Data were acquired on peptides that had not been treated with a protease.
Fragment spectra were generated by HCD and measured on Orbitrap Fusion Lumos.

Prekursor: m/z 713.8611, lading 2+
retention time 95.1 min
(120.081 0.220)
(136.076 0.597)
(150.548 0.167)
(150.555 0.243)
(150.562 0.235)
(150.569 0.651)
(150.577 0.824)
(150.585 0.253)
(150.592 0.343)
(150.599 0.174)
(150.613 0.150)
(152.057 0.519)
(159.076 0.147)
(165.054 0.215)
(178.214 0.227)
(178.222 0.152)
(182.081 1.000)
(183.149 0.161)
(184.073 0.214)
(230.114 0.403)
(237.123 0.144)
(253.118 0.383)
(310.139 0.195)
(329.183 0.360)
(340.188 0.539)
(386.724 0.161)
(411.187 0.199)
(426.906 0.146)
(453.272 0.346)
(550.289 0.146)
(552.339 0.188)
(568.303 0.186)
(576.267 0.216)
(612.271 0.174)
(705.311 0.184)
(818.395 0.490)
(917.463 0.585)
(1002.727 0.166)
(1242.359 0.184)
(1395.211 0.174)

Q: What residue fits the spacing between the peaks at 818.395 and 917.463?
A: The observed gap, 99.068, agrees with the residue mass of valine (V), 99.068.

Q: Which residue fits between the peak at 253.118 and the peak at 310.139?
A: The residue mass of glycine (G) is 57.021, which matches the gap of 57.021.

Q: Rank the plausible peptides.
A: YSDPLELVVTGAY - high, 99%

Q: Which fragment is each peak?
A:
immonium Y: 136.076
y1: 182.081
int(TGA): 230.114
y2: 253.118
y3: 310.139
int(VTGA): 329.183
int(PLE): 340.188
y4: 411.187
int(PLEL): 453.272
int(PLELV): 552.339
b5: 576.267
b6: 705.311
b7: 818.395
b8: 917.463

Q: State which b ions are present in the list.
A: b5, b6, b7 and b8.

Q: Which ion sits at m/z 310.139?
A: Identity of m/z 310.139: y3 - the last 3 residues (GAY), charge 1+.